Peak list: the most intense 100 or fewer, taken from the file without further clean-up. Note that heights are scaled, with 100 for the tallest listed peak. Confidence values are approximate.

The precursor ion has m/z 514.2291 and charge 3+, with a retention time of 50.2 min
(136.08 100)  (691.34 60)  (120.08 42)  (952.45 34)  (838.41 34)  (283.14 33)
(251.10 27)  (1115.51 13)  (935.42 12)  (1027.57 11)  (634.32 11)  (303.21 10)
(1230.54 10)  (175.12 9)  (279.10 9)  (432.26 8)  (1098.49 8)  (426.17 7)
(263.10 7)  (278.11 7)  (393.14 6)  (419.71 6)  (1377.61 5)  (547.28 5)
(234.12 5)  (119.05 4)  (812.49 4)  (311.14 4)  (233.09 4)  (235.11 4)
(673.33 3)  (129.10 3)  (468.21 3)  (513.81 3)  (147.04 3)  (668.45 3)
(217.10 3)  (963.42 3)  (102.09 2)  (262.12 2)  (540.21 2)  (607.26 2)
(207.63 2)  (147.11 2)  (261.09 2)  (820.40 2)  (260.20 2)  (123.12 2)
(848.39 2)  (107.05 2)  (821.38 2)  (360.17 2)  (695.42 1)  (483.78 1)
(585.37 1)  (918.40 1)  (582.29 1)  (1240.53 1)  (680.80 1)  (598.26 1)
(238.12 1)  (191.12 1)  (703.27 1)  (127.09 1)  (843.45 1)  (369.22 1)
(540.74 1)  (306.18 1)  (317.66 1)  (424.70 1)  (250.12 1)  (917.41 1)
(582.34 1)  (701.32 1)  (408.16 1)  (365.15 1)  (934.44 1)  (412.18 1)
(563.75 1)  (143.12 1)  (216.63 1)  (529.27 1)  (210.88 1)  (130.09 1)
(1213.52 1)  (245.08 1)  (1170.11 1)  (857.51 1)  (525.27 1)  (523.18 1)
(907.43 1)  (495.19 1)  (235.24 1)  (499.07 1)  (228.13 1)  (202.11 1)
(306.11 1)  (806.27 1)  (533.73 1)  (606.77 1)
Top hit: YFDYNFGSDEKR
Confidence in the match: 0.99
Error: +1.6 ppm; Cleavages seen: 11 of 11; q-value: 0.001; Order not fixed by the main ion series: none
Assignments: 120.08 (imm. F); 136.08 (imm. Y); 175.12 (y1+); 207.63 (y3-H2O++); 216.63 (y3++); 234.12 (internal NF-CO); 235.11 (internal FD-CO); 245.08 (internal DE); 250.12 (internal YN-CO); 251.10 (internal DY-CO); 262.12 (internal NF); 263.10 (internal FD); 278.11 (internal YN); 279.10 (internal DY); 283.14 (a2+); 303.21 (y2+); 311.14 (b2+); 317.66 (y5++); 393.14 (internal DYN); 408.16 (b3-H2O+); 419.71 (y7++); 426.17 (b3+); 432.26 (y3+); 468.21 (y8-NH3++); 529.27 (y4-H2O+); 540.21 (internal FDYN); 547.28 (y4+); 606.77 (y10-H2O++); 607.26 (y10-NH3++); 634.32 (y5+); 673.33 (y6-H2O+); 680.80 (y11-NH3++); 691.34 (y6+); 703.27 (b5+); 820.40 (y7-H2O+); 821.38 (y7-NH3+); 838.41 (y7+); 934.44 (y8-H2O+); 935.42 (y8-NH3+); 952.45 (y8+); 1098.49 (y9-NH3+); 1115.51 (y9+); 1213.52 (y10-NH3+); 1230.54 (y10+); 1377.61 (y11+)

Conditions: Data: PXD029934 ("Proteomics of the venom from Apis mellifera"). The sample was obtained from Apis mellifera. Conditions of this sample: material: crude venom. Protein cleavage by trypsin. Mass spectrometer used: Q Exactive HF-X.